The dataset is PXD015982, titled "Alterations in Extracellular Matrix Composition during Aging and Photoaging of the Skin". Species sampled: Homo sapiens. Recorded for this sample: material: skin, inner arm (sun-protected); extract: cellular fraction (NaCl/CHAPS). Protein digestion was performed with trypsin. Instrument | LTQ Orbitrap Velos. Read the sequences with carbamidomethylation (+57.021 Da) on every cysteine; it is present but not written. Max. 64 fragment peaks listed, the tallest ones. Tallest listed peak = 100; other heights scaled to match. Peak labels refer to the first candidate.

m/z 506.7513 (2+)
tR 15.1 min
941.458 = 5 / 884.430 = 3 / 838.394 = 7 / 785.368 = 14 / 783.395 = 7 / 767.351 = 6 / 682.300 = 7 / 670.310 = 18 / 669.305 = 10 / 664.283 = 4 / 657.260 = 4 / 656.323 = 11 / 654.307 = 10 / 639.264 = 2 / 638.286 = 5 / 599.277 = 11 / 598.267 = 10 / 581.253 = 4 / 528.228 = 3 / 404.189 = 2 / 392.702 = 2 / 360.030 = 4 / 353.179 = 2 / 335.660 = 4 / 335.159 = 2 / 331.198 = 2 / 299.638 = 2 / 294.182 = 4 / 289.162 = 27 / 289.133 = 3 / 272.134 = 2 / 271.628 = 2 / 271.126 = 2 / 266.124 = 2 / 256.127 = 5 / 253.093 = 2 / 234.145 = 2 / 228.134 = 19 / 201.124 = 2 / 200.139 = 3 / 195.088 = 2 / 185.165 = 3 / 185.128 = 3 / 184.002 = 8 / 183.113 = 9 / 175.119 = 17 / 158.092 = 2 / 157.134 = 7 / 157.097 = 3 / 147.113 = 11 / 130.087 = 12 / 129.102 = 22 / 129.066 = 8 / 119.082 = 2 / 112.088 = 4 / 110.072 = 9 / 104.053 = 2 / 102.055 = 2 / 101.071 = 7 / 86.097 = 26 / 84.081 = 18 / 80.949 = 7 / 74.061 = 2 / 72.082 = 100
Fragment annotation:
147.113	y1 +K
234.145	y2 +S
331.198	y3 +P
785.368	y7
884.430	y8 +V
941.458	y9 +G
129.066	b2 +AG
228.134	b3 +V
581.253	b6 +E[+21.9819]TT
682.300	b7 +T
129.102	y1-H2O
130.087	y1-NH3
767.351	y7-H2O
101.071	a2
200.139	a3
654.307	a7
72.082	Imm-V
74.061	Imm-T
84.081	Imm-K-NH3
Top hit: AGVETTTPSK and a sodium ion in place of a proton (+21.982 Da), position not fixed by the fragments (prob. 0.90)
Neutral mass: 1011.488 Da